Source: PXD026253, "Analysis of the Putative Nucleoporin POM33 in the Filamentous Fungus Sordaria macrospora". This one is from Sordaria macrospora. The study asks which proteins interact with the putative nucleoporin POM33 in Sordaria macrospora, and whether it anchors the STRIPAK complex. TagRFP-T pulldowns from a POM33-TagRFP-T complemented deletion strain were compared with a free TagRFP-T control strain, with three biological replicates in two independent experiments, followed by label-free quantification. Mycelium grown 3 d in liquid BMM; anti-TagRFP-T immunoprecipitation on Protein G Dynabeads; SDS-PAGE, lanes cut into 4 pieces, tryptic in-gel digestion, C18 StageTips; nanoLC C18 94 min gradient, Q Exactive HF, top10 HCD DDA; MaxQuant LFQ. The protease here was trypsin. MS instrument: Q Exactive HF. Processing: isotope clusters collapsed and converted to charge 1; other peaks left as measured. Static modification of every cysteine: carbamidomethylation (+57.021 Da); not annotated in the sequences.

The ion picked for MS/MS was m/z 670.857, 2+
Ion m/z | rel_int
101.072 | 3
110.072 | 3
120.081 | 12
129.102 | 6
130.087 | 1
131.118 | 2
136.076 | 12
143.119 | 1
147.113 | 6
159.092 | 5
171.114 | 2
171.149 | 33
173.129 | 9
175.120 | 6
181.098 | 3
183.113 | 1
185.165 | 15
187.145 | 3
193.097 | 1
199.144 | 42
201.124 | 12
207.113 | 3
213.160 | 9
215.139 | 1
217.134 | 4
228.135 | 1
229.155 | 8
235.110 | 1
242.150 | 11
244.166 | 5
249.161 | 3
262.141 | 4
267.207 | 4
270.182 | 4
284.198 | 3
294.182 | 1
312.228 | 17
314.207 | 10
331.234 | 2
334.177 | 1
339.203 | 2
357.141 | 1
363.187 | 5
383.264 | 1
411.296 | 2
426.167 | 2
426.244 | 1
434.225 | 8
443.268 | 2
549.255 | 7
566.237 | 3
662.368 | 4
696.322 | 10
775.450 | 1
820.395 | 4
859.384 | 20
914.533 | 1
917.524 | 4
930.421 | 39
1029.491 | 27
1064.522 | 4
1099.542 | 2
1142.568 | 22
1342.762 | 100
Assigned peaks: 147.113 -> y1 +K, 262.141 -> y2 +D, 363.187 -> y3 +T, 434.225 -> y4 +A, 549.255 -> y5 +D, 696.322 -> y6 +F, 859.384 -> y7 +Y, 930.421 -> y8 +A, 1029.491 -> y9 +V, 1142.568 -> y10 +I, 199.144 -> b2 +VV, 312.228 -> b3 +I, 411.296 -> b4 +V, 129.102 -> y1-18, 130.087 -> y1-17, 171.149 -> a2, 143.119 -> internal VA-28, 171.114 -> internal VA, 185.165 -> internal VI-28, 213.160 -> internal VI, 284.198 -> internal IVA, 334.177 -> internal VAY, 383.264 -> internal VIVA, 426.167 -> internal YFD, 120.081 -> Imm-F, 136.076 -> Imm-Y
Rank 1: VVIVAYFDATDK
Estimated confidence: 0.99
Could also be: none found
Mods: none
Matched intensity: 57%
Bond coverage: 10 of 11
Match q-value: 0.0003
Organism: Sordaria macrospora